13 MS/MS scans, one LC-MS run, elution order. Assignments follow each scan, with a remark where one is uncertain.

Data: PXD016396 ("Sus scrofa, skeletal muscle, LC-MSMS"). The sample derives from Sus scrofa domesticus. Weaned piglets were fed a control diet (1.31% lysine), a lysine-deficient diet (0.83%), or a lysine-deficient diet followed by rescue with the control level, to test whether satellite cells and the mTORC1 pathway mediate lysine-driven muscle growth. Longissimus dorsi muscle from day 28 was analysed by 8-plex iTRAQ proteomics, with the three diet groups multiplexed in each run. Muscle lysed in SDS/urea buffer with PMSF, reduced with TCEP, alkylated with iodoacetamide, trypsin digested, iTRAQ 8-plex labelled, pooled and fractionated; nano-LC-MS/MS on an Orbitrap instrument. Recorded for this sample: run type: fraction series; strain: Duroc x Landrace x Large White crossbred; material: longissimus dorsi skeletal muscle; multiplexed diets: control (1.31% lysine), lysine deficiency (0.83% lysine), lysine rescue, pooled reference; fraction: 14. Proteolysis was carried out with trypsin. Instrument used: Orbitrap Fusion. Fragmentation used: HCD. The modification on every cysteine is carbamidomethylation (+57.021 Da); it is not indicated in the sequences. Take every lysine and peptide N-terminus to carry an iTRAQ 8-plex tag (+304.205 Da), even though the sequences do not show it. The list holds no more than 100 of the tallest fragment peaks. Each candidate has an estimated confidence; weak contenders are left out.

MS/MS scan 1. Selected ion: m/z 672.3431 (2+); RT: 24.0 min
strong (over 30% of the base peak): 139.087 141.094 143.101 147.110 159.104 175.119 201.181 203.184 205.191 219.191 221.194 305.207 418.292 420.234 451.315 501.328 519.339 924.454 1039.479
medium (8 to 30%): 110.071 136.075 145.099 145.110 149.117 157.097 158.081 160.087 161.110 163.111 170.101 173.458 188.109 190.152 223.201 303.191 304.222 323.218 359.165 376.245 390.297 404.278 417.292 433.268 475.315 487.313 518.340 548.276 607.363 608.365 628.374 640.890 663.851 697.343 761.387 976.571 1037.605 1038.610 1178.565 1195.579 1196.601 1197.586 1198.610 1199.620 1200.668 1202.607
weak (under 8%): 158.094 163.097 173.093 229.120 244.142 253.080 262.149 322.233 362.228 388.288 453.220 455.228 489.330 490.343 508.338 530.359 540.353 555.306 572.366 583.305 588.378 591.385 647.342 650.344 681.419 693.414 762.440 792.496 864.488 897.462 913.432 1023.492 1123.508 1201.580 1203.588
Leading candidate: DYNVTANSR - 90%
Neutral mass: 1342.672 Da; Residues whose order the peaks leave open: A6-N7
Marked peaks:
924.454 y8
420.234 b1
175.119 y1
697.343 b3
136.075 imm. Y
761.387 y7
548.276 y5
359.165 y3-17
647.342 y6
158.094 y1-17
555.306 a2
897.462 b5
583.305 b2
244.142 y2-18
262.149 y2

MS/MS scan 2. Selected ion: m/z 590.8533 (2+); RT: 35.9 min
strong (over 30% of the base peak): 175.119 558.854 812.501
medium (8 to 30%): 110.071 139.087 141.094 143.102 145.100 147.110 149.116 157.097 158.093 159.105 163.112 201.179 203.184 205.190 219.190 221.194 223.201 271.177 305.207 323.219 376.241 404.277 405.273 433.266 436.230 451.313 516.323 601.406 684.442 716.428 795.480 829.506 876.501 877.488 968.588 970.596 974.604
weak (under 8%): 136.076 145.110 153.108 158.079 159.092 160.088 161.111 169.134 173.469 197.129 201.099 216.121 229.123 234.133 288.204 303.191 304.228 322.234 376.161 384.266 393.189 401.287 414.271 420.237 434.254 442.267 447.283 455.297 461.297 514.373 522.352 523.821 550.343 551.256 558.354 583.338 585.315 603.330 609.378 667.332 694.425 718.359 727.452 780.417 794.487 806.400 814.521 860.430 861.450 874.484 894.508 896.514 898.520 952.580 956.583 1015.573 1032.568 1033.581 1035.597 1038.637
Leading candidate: QM[+15.9949]SLLLR - 98%
Neutral mass: 1179.692 Da; Residues whose order the peaks leave open: none
Marked peaks:
558.854 precursor-64(2+)
175.119 y1
433.266 b1
684.442 y6-64
601.406 y5
716.428 b4-64
829.506 b5-64
158.093 y1-17
271.177 y2-17
405.273 a1
401.287 y3
514.373 y4
288.204 y2
780.417 b4
384.266 y3-17
667.332 b3

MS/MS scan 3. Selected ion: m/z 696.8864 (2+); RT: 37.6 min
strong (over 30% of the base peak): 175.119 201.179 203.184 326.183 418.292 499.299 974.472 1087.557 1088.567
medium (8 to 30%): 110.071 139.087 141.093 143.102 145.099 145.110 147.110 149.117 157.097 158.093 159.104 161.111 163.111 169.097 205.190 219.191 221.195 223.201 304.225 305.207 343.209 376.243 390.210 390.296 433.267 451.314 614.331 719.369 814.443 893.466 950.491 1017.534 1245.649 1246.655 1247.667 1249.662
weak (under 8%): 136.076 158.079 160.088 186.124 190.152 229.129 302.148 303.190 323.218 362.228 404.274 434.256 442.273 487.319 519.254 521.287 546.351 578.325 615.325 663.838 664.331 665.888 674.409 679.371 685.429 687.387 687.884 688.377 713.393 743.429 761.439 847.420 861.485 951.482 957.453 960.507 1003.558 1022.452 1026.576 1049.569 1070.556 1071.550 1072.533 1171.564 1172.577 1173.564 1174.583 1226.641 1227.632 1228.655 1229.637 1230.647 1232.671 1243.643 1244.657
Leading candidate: AGLQSLEASGR - 95%
Neutral mass: 1391.758 Da; Residues whose order the peaks leave open: A8-G10
Marked peaks:
175.119 y1
1017.534 y10
376.243 b1
433.267 b2
390.210 y4
614.331 y6-18
158.093 y1-17
719.369 y7
761.439 b5
674.409 b4
847.420 y8
546.351 b3
960.507 y9
687.884 precursor-18(2+)
302.148 y3-17
1003.558 b7
743.429 b5-18
688.377 precursor-17(2+)
519.254 y5
Another precursor seems to contribute: ICTVDGVPAR, charge 2, m/z 696.38; its peaks: y4 442.273, b2 578.325, b3 679.371, y7 713.393, b5 893.466, b6 950.491

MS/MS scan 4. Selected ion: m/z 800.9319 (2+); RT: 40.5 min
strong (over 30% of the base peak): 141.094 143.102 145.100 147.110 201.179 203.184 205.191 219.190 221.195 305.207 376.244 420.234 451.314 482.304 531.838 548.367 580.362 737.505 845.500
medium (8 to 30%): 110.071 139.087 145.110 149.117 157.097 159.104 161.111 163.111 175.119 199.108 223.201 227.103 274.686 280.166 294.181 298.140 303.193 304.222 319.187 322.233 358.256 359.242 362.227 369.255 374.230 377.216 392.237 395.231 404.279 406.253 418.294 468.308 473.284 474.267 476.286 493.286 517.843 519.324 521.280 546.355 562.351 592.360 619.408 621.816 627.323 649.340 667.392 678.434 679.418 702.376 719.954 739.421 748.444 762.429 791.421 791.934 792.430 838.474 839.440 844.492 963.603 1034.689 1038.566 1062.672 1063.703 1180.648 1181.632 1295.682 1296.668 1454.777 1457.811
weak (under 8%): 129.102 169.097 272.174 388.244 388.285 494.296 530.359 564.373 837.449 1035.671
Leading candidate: DTQIHLDDALR - 30%; else DTQLHLDDAIR - 30%; else DTQLHLDDALR - 30%
Mass alone cannot separate the I and L versions.
Neutral mass: 1599.849 Da
Marked peaks, taking the likeliest candidate:
420.234 b1
175.119 y1
649.340 b3
474.267 y4
110.071 imm. H
359.242 y3
762.429 b4
792.430 precursor-17(2+)
1181.632 y10
839.440 y7
702.376 y6
493.286 a2
791.934 precursor-18(2+)
621.816 b8(2+)
392.237 a1
521.280 b2

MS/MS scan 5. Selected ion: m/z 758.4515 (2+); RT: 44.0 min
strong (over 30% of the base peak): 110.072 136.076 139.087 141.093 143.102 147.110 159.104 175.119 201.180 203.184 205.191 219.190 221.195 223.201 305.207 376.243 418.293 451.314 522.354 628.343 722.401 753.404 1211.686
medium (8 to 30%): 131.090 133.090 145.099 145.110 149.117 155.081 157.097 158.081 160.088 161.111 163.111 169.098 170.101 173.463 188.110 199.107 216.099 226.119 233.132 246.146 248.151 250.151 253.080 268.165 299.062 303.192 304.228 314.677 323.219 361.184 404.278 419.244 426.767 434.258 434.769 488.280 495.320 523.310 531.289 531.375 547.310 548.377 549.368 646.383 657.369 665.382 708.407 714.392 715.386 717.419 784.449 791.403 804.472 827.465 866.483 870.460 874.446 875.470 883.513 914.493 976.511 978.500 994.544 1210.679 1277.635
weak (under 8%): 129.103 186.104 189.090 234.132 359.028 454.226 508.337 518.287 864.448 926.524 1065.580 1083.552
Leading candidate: AFTELQAK - 90%
Neutral mass: 1514.888 Da; Residues whose order the peaks leave open: T3-E4
Marked peaks:
451.314 y1
305.207 cleaved tag
376.243 b1
522.354 y2
753.404 b4
523.310 b2
994.544 b6
866.483 b5
488.280 y6-18(2+)
495.320 a2
1065.580 b7

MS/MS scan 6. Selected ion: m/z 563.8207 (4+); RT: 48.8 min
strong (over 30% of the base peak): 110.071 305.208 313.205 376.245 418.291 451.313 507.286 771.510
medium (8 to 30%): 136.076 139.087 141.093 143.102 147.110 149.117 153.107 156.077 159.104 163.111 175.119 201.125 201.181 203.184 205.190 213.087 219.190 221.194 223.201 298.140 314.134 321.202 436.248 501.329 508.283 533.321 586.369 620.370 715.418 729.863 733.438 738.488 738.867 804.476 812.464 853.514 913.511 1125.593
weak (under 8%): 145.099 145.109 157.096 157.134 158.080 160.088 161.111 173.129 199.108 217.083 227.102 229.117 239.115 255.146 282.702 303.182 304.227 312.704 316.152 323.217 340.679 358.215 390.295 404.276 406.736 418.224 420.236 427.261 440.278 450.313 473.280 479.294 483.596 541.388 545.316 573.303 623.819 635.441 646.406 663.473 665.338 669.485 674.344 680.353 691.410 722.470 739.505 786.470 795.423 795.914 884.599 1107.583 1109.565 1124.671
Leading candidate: AMIATSETHTELVIK - 99%
Neutral mass: 2251.254 Da; Residues whose order the peaks leave open: T5-T8
Marked peaks:
451.313 y1
507.286 b2
376.245 b1
110.071 imm. H
305.208 cleaved tag
620.370 b3
738.867 b11(2+)
729.863 b11-18(2+)
665.338 b10-18(2+)
282.702 y2(2+)
479.294 a2
691.410 b4
663.473 y3
1109.565 b8
795.423 b12(2+)
674.344 b10(2+)
623.819 b9(2+)

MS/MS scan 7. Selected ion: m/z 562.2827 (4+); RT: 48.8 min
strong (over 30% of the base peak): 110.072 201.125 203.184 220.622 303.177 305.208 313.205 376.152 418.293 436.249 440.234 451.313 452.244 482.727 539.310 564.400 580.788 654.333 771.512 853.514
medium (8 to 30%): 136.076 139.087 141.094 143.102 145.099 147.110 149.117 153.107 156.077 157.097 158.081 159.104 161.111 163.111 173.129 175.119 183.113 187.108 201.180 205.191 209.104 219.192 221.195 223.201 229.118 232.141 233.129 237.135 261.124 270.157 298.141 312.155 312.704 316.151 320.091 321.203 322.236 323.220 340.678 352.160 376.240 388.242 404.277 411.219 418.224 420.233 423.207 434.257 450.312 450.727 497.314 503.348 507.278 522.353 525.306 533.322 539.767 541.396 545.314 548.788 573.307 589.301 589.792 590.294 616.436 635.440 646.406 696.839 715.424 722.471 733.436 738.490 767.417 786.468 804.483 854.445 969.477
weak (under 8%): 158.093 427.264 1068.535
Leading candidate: M[+15.9949]HPYDLTVDSLDVHAGR - 98%
Neutral mass: 2245.102 Da; Residues whose order the peaks leave open: P3-D5, L6-T7
Marked peaks:
303.177 y3
440.234 y4
654.333 y6
539.310 y5
482.727 b5(2+)
110.072 imm. H
220.622 y4(2+)
580.788 b7-18(2+)
376.152 internal-PYD
452.244 b1
589.301 b2
175.119 y1
969.477 y9
136.076 imm. Y
854.445 y8
525.306 b2-64
298.141 internal-TVD-18
232.141 y2
316.151 internal-TVD
423.207 y4-17
270.157 y5(2+)
767.417 y7
589.792 b7(2+)
696.839 b9(2+)
352.160 internal-DVH
1068.535 y10
158.093 y1-17

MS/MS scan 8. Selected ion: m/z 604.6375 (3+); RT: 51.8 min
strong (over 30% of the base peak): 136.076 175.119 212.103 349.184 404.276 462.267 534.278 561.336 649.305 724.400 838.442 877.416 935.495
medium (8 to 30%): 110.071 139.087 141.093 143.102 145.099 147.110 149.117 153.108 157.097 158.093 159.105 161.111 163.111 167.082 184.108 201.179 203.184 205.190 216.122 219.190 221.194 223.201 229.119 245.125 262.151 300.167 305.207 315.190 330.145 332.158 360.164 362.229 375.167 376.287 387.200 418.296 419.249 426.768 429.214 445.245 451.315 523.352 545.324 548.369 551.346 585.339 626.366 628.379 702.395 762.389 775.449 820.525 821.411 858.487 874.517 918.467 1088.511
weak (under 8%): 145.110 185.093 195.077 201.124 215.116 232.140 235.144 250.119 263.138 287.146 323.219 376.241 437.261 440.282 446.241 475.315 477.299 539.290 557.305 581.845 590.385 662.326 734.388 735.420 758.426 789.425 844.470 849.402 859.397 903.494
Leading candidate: GGDDLDPNYVLSSR - 99%
Neutral mass: 1810.891 Da; Residues whose order the peaks leave open: none
Marked peaks:
649.305 b4
462.267 y4
877.416 b6
136.076 imm. Y
561.336 y5
212.103 internal-PN
935.495 y8
175.119 y1
724.400 y6
534.278 b3
838.442 y7
349.184 y3
362.229 b1
419.249 b2
375.167 internal-PNY
158.093 y1-17
762.389 b5
332.158 y3-17
918.467 y8-17
184.108 internal-PN-28
229.119 internal-DL
245.125 y2-17
1088.511 b8
262.151 y2
821.411 y7-17
445.245 y4-17
235.144 internal-YV-28
201.124 internal-LS
263.138 internal-YV

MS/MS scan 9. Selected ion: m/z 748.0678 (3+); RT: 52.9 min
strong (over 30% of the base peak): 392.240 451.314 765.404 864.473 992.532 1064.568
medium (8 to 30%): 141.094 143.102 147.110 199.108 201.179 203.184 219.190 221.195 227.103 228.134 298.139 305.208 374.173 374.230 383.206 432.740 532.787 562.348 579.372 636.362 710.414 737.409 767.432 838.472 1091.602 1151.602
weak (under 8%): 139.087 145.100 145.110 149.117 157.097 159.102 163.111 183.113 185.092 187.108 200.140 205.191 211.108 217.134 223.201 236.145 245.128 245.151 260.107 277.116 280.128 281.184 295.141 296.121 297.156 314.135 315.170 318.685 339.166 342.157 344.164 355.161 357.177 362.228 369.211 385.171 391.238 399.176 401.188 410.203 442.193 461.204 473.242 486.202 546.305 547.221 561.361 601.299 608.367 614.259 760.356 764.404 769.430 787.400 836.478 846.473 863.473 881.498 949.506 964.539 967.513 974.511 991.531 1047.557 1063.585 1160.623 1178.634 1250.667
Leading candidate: SPFEVQVSPEAGMQK - 99%
Neutral mass: 2241.182 Da; Residues whose order the peaks leave open: P2-F3
Marked peaks:
765.404 b4
392.240 b1
992.532 b6
451.314 y1
864.473 b5
1064.568 y7
767.432 y4
227.103 internal-PE
636.362 b3
838.472 y5
298.139 internal-PEA
228.134 internal-VQ
579.372 y2
562.348 y2-17
199.108 internal-PE-28
532.787 y7(2+)
1151.602 y8
737.409 a4
710.414 y3
1091.602 b7
314.135 internal-SPE
185.092 internal-SP
967.513 y6
1178.634 b8
157.097 internal-SP-28
601.299 internal-PFEVQ
355.161 internal-PEAG
1160.623 b8-18
561.361 y2-18
836.478 a5
608.367 a3
217.134 internal-PF-28
245.128 internal-PF
964.539 a6
200.140 internal-VQ-28
187.108 internal-VS
296.121 internal-SPE-18
614.259 internal-PEAGMQ
357.177 internal-EVQ
385.171 internal-SPEA
486.202 internal-PEAGM
1250.667 y9
949.506 y6-18
260.107 internal-MQ
974.511 b6-18
339.166 internal-EVQ-18
277.116 internal-FE
280.128 internal-PEA-18

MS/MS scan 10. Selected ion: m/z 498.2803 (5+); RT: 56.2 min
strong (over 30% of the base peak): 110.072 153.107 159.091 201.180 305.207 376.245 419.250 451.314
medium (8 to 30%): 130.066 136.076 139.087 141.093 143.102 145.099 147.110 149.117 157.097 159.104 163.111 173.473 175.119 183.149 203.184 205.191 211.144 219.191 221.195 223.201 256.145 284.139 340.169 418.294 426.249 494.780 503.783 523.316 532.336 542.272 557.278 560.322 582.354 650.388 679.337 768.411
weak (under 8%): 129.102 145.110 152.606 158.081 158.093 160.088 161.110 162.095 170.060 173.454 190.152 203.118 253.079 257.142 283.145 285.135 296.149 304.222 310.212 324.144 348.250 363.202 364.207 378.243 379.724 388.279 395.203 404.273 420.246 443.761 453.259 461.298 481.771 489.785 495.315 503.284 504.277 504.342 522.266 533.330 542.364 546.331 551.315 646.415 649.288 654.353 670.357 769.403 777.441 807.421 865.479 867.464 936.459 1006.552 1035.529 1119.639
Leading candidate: AFMNVKHWPWMK - 99%
Neutral mass: 2486.365 Da; Residues whose order the peaks leave open: H7-W8, P9-W10
Marked peaks:
110.072 imm. H
376.245 b1
451.314 y1
159.091 imm. W
305.207 cleaved tag
523.316 b2
582.354 y2
650.388 b6(2+)
768.411 b4
646.415 internal-NVK
865.479 y4
495.315 a2
348.250 a1
867.464 b5
654.353 b3

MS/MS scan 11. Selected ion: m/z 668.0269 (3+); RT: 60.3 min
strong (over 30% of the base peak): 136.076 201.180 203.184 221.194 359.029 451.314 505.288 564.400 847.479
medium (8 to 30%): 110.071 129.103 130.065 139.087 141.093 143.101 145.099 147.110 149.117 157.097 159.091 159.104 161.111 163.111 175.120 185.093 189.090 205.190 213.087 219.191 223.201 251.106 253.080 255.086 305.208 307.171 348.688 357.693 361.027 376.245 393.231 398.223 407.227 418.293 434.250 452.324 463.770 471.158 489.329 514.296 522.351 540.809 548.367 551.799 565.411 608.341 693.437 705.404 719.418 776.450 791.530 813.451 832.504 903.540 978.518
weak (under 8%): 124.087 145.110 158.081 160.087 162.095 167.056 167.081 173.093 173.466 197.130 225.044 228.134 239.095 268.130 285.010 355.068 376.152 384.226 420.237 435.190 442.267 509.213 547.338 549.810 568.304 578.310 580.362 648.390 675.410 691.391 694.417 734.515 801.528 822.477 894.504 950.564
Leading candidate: AITDAAMMAEELK - 99%
Neutral mass: 2001.059 Da; Residues whose order the peaks leave open: T3-D4, M8-A9
Marked peaks:
451.314 y1
564.400 y2
847.479 b6
305.208 cleaved tag
978.518 b7
376.245 b1
776.450 b5
489.329 b2
705.404 b4
693.437 y3
822.477 y4
578.310 y7(2+)

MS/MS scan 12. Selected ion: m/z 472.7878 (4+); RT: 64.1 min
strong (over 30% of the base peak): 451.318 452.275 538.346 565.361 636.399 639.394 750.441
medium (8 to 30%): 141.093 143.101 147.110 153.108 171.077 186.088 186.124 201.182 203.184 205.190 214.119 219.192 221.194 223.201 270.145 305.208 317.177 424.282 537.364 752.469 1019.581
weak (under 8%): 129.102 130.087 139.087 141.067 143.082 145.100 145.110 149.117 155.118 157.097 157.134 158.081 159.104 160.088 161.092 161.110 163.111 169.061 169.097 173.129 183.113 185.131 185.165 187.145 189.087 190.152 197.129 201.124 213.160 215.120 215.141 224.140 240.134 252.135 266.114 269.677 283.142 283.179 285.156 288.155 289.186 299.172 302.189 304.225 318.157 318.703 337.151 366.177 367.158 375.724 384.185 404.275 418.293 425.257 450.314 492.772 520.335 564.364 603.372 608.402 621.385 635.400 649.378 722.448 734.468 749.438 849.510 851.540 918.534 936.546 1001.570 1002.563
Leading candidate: FLANVSTVLTSK - 99%
Neutral mass: 1887.122 Da; Residues whose order the peaks leave open: none
Marked peaks:
452.275 b1
750.441 b4
565.361 b2
538.346 y2
451.318 y1
639.394 y3
636.399 b3
424.282 a1
270.145 internal-VST-18
186.124 internal-NV-28
186.088 internal-AN
752.469 y4
214.119 internal-NV
537.364 a2
171.077 internal-ST-18
1019.581 b7-18
173.129 internal-TV-28
849.510 b5
161.092 internal-ST-28
734.468 y4-18
189.087 internal-ST
918.534 b6-18
269.677 y2(2+)
201.124 internal-TV
299.172 internal-LAN
288.155 internal-VST
520.335 y2-18
285.156 internal-ANV
185.165 internal-VL-28
722.448 a4
621.385 y3-18
608.402 a3
213.160 internal-VL
936.546 b6
851.540 y5
215.120 internal-NV M+1
183.113 internal-TV-18

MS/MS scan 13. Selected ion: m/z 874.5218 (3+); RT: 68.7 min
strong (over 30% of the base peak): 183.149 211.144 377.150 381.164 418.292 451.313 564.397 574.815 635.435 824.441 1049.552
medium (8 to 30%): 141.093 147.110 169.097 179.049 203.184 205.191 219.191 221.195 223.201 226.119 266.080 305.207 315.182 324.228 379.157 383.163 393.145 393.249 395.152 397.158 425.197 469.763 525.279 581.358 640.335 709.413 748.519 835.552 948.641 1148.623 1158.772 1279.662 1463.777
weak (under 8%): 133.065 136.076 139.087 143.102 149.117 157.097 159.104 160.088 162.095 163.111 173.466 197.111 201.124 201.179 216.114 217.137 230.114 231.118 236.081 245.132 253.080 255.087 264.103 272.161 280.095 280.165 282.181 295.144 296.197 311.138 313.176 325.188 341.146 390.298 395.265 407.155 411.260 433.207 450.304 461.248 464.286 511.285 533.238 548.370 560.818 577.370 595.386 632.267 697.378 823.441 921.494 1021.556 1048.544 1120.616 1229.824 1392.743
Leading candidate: IYQDPQVMLAPLISIALK - 99%
Neutral mass: 2620.544 Da; Residues whose order the peaks leave open: P11-L12
Marked peaks:
824.441 b4
1049.552 b6
451.313 y1
418.292 b1
635.435 y3
211.144 internal-PL
564.397 y2
183.149 internal-PL-28
1148.623 b7
226.119 internal-PQ
835.552 y5
1158.772 y8
709.413 b3
1279.662 b8
581.358 b2
748.519 y4
1463.777 b10
948.641 y6
324.228 internal-PLI
169.097 internal-AP
1392.743 b9
411.260 internal-PLIS
341.146 internal-QDP
325.188 internal-PQV
282.181 internal-LAP
217.137 internal-ML-28
245.132 internal-ML
136.076 imm. Y
407.155 internal-YQD
201.124 internal-IS
1021.556 a6
921.494 b5
390.298 a1
272.161 internal-SIA
395.265 internal-LAPL